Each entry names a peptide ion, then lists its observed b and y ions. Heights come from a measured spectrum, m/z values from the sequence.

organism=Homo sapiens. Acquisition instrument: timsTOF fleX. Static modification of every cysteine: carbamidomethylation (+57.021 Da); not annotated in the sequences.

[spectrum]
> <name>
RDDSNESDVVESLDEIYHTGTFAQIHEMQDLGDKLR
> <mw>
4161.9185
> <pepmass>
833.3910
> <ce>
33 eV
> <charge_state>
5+
m/e | Rel. Int. | Annotation
--- | --- | ---
460.173 | 83.5 | b8²⁺
474.194 | 71.1 | b4
509.707 | 100.0 | b9²⁺
588.237 | 22.7 | b5
623.763 | 94.8 | b11²⁺
701.430 | 49.5 | y6
717.280 | 86.6 | b6
804.312 | 23.7 | b7
919.339 | 23.7 | b8
1018.407 | 43.3 | b9

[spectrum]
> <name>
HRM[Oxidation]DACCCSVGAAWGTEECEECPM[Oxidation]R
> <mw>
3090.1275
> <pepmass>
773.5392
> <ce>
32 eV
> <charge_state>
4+
m/e | Rel. Int. | Annotation
--- | --- | ---
419.207 | 23.0 | y3
499.180 | 34.4 | y7²⁺
563.702 | 46.6 | y8²⁺
579.238 | 42.6 | y4
628.223 | 56.7 | y9²⁺
647.233 | 72.3 | b10²⁺
675.744 | 62.2 | b11²⁺
707.258 | 46.6 | y11²⁺
708.280 | 100.0 | y5
746.781 | 52.7 | b13²⁺
837.323 | 17.6 | y6
839.821 | 41.2 | b14²⁺
918.855 | 16.2 | b16²⁺
983.377 | 35.8 | b17²⁺
997.354 | 29.1 | y7
1047.898 | 45.3 | b18²⁺
1126.396 | 32.4 | y8
1192.434 | 45.3 | b20²⁺
1255.439 | 34.4 | y9
1256.956 | 44.6 | b21²⁺
1293.459 | 35.1 | b10
1413.508 | 6.1 | y11

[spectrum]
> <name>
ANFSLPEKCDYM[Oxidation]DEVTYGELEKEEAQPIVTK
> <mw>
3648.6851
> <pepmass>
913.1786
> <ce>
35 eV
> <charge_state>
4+
m/e | Rel. Int. | Annotation
--- | --- | ---
333.156 | 11.9 | b3
420.188 | 79.8 | b4
444.235 | 66.7 | b8²⁺
533.272 | 58.3 | b5
557.366 | 66.7 | y5
581.763 | 51.2 | b10²⁺
663.295 | 76.2 | b11²⁺
736.813 | 75.0 | b12²⁺
756.461 | 34.5 | y7
757.409 | 65.5 | y13²⁺
759.367 | 100.0 | b7
785.920 | 75.0 | y14²⁺
858.848 | 53.6 | b14²⁺
867.451 | 64.3 | y15²⁺
885.504 | 33.3 | y8
908.382 | 75.0 | b15²⁺
917.975 | 32.2 | y16²⁺
1014.547 | 65.5 | y9
1032.031 | 82.1 | y18²⁺
1040.437 | 89.3 | b17²⁺
1047.493 | 33.3 | b9
1089.544 | 64.3 | y19²⁺
1142.642 | 23.8 | y10
1162.520 | 13.1 | b10
1163.062 | 60.7 | y20²⁺
1244.594 | 64.3 | y21²⁺
1302.107 | 34.5 | y22²⁺
1325.583 | 57.1 | b11
1382.122 | 45.2 | y23²⁺

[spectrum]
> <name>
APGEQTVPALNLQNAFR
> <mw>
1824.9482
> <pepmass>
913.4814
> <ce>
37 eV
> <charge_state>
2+
m/e | Rel. Int. | Annotation
--- | --- | ---
507.267 | 40.2 | y4
584.267 | 55.4 | b6
635.326 | 15.2 | y5
683.336 | 100.0 | b7
780.389 | 25.0 | b8
851.426 | 14.1 | b9
862.453 | 55.4 | y7
975.537 | 55.4 | y8
1046.574 | 73.9 | y9
1078.553 | 33.7 | b11
1143.627 | 81.5 | y10
1242.695 | 21.7 | y11
1343.743 | 42.4 | y12
1657.866 | 23.9 | y15

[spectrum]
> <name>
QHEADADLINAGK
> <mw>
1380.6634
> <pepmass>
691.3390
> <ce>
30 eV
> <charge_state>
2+
m/e | Rel. Int. | Annotation
--- | --- | ---
389.214 | 100.0 | y4
466.204 | 46.6 | b4
615.382 | 41.1 | y6
730.409 | 76.7 | y7
801.446 | 26.0 | y8
880.380 | 30.1 | b8
916.473 | 57.5 | y9
987.511 | 63.0 | y10
1116.553 | 68.5 | y11